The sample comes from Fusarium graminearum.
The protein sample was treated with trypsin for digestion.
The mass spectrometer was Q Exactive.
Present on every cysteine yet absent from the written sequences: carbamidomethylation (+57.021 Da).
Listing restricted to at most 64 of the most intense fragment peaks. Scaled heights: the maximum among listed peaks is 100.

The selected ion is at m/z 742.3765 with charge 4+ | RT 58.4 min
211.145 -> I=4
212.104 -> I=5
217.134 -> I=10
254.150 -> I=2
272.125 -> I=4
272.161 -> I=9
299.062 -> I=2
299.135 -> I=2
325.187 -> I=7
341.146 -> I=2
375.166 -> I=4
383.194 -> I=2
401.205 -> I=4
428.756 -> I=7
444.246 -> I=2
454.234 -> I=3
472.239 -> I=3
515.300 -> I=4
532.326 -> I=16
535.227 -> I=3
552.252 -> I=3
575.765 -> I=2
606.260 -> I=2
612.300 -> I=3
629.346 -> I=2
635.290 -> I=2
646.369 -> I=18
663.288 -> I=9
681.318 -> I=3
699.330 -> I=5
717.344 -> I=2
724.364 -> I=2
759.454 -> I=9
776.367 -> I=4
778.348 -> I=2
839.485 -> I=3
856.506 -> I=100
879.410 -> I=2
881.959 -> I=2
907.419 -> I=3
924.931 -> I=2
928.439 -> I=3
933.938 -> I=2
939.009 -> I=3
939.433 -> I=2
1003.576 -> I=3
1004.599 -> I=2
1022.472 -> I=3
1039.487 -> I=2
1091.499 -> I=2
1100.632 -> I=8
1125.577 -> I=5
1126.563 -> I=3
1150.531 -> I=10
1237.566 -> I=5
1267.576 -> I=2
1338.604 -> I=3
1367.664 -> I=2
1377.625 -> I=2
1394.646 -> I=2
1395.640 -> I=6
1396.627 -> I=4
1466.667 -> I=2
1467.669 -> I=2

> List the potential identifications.
SLAEAGTSPNYLGPHQDQPFPLNPLFR [0.99]

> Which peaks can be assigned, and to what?
856.506 [y7], 646.369 [y5], 532.326 [y4], 272.161 [b3], 759.454 [y6], 1100.632 [y9], 428.756 [y7++], 325.187 [internal-PLN], 699.330 [b8-H2O], 212.104 [internal-PN], 1125.577 [y19++], 211.145 [internal-PL], 401.205 [b4], 515.300 [y4-NH3], 272.125 [internal-AEA], 375.166 [internal-PNY], 1003.576 [y8], 612.300 [b7-H2O], 839.485 [y7-NH3], 472.239 [b5], 928.439 [b10], 454.234 [b5-H2O], 924.931 [b18-H2O++], 383.194 [b4-H2O], 881.959 [y15++], 629.346 [y5-NH3], 1091.499 [b11], 341.146 [internal-DQP], 717.344 [b8], 933.938 [b18++], 444.246 [a5], 299.135 [internal-SPN], 254.150 [b3-H2O]

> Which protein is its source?
37S ribosomal protein S35, mitochondrial (FUG_LOCUS251630, A0A4E9DMW9, Gibberella zeae), residues 61 to 87; it is shared, with other genes numbering 1.

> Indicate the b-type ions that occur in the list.
b3, b4, b5, b8, b10, b11 and b18.

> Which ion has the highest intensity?
At m/z 856.506: y7, corresponding to the last 7 residues (PLNPLFR), charge 1+.

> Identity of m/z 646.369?
Identity of m/z 646.369: y5 - the last 5 residues (NPLFR), charge 1+.